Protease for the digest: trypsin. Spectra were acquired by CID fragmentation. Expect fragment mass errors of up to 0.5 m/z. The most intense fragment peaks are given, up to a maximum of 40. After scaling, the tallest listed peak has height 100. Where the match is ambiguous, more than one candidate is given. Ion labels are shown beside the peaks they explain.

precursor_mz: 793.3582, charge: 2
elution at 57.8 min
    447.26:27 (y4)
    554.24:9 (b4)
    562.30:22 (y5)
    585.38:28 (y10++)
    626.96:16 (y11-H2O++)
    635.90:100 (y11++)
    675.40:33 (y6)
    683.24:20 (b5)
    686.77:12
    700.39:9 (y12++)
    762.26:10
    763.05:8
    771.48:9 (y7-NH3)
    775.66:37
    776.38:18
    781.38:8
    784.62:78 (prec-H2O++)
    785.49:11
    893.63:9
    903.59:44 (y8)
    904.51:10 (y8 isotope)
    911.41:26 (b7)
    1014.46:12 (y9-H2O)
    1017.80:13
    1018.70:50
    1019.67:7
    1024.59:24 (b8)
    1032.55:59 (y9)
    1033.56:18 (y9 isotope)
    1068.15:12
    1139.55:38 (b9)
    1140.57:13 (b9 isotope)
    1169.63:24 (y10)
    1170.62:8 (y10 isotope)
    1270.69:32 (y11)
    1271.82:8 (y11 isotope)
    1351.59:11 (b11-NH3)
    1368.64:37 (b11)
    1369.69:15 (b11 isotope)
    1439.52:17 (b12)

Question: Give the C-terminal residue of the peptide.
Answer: Lysine, written K.

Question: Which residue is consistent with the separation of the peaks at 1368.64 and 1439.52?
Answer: For a gap of 70.88, the match is alanine (A), with residue mass 71.04.

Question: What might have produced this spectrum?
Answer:
#1 WETHEDILDNDAK [0.99]

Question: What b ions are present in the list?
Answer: b4, b5, b7, b8, b9, b11 and b12.

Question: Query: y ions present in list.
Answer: y4, y5, y6, y8, y9, y10, y11 and y12.

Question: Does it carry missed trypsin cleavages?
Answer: No missed cleavages.

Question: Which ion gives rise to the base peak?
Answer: The peak at m/z 635.90 belongs to y11++, i.e. the last 11 residues (THEDILDNDAK), charge 2+.